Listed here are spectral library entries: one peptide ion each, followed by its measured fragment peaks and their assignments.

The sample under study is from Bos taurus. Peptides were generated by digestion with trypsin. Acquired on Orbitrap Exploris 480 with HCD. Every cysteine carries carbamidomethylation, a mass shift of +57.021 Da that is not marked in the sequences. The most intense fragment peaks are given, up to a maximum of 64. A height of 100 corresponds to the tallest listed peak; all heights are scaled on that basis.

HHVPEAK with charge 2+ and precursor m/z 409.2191
110.071:23 [imm. H]
115.086:3
116.070:2
120.081:11
124.039:2
129.102:100 [y1-H2O]
130.050:5
130.086:25 [y1-NH3]
133.061:2
136.076:8
141.066:10
147.076:10
147.113:53 [y1]
158.092:6
159.076:15
175.119:40
183.113:5
183.149:8
187.071:9
201.123:4 [y2-NH3]
207.113:10
209.140:4
210.160:3
211.144:3
217.097:3
218.150:8 [y2]
226.118:4
227.102:2
228.170:13
229.129:5
235.108:19
235.144:7
237.135:4
240.098:2
240.133:2
244.129:5
245.113:2
246.143:2
246.181:2
258.098:3
258.144:3
262.139:34
263.103:6
263.138:2
275.125:8 [b2]
276.154:3
281.149:4
294.181:3
340.690:2 [y6(2+)]
356.183:8 [b3-H2O]
357.177:2
374.191:6 [b3]
386.203:3
387.186:4
391.200:3
392.192:9
404.213:3
444.245:10 [y4]
515.246:5
533.256:8
543.316:3 [y5]
600.289:3 [b5]
632.325:14
680.371:2 [y6]
Match confidence: 0.95